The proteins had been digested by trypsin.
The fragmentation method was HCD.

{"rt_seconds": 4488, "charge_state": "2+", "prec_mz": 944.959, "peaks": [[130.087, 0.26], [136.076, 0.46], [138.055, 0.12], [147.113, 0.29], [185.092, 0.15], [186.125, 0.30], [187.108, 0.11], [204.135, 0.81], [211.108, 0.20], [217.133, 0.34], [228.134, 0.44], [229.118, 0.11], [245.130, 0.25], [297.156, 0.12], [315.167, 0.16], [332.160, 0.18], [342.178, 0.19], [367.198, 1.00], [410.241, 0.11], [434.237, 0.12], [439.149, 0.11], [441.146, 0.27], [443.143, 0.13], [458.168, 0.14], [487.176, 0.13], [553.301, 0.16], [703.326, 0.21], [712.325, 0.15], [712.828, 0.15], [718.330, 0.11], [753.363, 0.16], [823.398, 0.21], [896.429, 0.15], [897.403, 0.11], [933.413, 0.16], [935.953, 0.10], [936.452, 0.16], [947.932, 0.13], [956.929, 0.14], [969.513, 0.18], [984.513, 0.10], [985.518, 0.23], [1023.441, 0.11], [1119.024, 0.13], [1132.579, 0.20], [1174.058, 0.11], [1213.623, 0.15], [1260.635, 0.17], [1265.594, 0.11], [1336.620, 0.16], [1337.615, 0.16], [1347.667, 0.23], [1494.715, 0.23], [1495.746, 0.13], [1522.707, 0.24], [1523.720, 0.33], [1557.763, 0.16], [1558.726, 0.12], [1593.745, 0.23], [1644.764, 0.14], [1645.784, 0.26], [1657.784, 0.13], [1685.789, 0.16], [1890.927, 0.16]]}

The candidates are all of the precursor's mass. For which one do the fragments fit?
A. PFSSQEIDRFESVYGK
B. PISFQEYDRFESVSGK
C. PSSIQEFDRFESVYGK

PFSSQEIDRFESVYGK, choice A. In terms of matched b and y ions, the counts are 15 for A, 5 for B and 11 for C.

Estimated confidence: 99%
Identified fragments: 147.113 is y1 +K; 204.135 is y2 +G; 367.198 is y3 +Y; 553.301 is y5 +SV; 985.518 is y8 +RFE; 1213.623 is y10 +ID; 1557.763 is y13 +SQE; 1644.764 is y14 +S; 896.429 is y15++ +F; 245.130 is b2 +PF; 332.160 is b3 +S; 1336.620 is b11; 712.325 is b12++ +S; 1522.707 is b13 +V; 1685.789 is b14 +Y; 130.087 is y1-NH3; 186.125 is y2-H2O; 187.108 is y2-NH3; 703.326 is b12-H2O++; 753.363 is b13-NH3++; 217.133 is a2; 1657.784 is a14; 935.953 is parent-H2O++; 936.452 is parent-NH3++; 229.118 is ID internal; 136.076 is Imm-Y; 712.828 is b12++ iso1; 1337.615 is b11 iso1; 1523.720 is b13 iso1